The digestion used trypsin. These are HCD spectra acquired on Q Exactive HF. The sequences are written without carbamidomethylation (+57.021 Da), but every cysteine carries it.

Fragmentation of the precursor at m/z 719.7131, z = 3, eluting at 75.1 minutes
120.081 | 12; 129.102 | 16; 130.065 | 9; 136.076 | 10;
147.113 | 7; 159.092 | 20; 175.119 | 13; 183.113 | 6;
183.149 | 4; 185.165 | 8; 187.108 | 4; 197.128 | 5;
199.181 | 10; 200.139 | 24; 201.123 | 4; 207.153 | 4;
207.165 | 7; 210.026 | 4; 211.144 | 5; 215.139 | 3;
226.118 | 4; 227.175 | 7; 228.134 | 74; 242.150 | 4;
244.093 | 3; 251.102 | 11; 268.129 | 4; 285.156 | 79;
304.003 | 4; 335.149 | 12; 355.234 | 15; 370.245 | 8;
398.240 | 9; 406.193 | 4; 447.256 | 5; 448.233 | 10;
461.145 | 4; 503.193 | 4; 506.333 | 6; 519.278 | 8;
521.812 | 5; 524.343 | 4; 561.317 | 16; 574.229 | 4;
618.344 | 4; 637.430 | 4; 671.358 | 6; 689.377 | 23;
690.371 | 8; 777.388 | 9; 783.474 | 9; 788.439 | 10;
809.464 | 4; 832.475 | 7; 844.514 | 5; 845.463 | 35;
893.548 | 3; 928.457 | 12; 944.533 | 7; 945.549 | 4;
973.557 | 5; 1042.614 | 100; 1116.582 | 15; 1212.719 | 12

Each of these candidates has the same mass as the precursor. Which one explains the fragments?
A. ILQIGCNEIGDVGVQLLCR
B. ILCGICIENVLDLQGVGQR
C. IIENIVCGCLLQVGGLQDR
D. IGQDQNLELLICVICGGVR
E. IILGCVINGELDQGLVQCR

Candidate A: ILQIGCNEIGDVGVQLLCR.

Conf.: 99%
Interpreted peaks: y1 at 175.119, a2 at 199.181, b2 at 227.175, y2 at 335.149, b3 at 355.234, y3 at 448.233, int. GCNE at 461.145, y4 at 561.317, y5 at 689.377, y6 at 788.439, y7 at 845.463, b8 at 928.457, y8 at 944.533, y10 at 1116.582
Likely interfering peptide: NLGIPIITVLGDSK (2+), giving y1 at 147.113, b2 at 228.134, b3 at 285.156, b4 at 398.240, y4 at 406.193, y5 at 519.278, y6 at 618.344, y8 at 832.475, y10 at 1042.614, y12 at 1212.719